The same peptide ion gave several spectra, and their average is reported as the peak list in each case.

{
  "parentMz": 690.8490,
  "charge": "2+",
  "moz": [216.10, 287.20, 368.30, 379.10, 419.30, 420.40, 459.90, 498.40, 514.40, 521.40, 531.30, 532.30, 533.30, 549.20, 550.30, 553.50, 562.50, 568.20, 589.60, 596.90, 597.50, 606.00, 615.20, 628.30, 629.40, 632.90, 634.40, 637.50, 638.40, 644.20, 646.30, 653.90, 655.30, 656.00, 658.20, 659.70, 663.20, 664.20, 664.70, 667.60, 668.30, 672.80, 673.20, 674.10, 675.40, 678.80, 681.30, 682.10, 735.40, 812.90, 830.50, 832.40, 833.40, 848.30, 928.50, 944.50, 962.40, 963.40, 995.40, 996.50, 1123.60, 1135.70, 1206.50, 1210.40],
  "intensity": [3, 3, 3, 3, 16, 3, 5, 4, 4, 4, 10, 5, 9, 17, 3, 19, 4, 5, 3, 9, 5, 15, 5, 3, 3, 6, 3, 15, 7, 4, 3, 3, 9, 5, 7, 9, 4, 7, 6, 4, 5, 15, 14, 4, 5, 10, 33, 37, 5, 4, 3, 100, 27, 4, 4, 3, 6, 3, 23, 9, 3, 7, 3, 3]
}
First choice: VASQYPTTNPFR
How sure: 0.99
Other possibilities: none close
Calculated mass: 1379.6834 Da
Share of listed intensity explained: 58%
Residues the ladder does not order: V1-A2, P10-F11
Peaks accounted for:
419.30 y3 +PFR
533.30 y4 +N
634.40 y5 +T
735.40 y6 +T
832.40 y7 +P
995.40 y8 +Y
498.40 y8^2
1123.60 y9 +Q
606.00 y10^2 +S
549.20 b5
646.30 b6 +P
848.30 b8 +TT
962.40 b9 +N
1206.50 b11 +PF
553.50 y9-H2O^2
596.90 y10-H2O^2
531.30 b5-H2O
628.30 b6-H2O
830.50 b8-H2O
944.50 b9-H2O
682.10 precursor-H2O^2
420.40 y3 13C
550.30 b5 13C
833.40 y7 13C
963.40 b9 13C
996.50 y8 13C

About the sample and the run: The sample is from Schizosaccharomyces pombe. The spectra were recorded with CID fragmentation. MS2 resolution: low (0.5 m/z tolerance).